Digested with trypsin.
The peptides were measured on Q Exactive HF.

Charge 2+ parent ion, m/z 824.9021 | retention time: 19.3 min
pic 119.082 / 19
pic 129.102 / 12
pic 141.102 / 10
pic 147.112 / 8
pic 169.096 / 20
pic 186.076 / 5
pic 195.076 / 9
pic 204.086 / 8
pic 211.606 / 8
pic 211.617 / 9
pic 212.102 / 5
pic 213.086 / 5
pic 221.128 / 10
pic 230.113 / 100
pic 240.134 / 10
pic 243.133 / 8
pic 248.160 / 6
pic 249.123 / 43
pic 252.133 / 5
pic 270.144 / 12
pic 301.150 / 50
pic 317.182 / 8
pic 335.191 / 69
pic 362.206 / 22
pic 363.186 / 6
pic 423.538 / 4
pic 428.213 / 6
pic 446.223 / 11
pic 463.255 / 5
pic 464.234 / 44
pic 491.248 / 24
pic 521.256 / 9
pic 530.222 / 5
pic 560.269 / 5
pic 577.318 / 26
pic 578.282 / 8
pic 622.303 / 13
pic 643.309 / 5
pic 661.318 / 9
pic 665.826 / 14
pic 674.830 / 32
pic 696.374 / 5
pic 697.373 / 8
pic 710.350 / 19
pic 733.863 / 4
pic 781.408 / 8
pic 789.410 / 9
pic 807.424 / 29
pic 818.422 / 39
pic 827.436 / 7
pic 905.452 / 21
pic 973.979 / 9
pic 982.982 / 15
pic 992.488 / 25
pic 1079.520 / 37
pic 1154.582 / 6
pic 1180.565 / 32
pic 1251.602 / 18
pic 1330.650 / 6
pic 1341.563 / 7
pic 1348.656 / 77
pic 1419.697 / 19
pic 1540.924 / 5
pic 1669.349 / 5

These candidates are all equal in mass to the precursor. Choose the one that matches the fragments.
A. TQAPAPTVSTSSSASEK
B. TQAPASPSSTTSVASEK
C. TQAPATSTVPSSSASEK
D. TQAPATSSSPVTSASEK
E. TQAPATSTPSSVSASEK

Answer D: TQAPATSSSPVTSASEK. Matched b and y ions stand at 11 for A, 10 for B, 14 for C, 16 for D and 14 for E.

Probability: 99%
Marked peaks:
mz,ion
129.102,y1-H2O
141.102,int. AP-CO
147.112,y1
169.096,int. AP
212.102,b2-H2O
213.086,b2-NH3
230.113,b2
240.134,int. APA
252.133,int. PAT-H2O
270.144,int. PAT
301.150,b3
363.186,y3
521.256,y5
622.303,y6
665.826,y14-H2O^2+
674.830,y14^2+
710.350,y15^2+
818.422,y8
905.452,y9
992.488,y10
1079.520,y11
1180.565,y12
1251.602,y13
1330.650,y14-H2O
1348.656,y14
1419.697,y15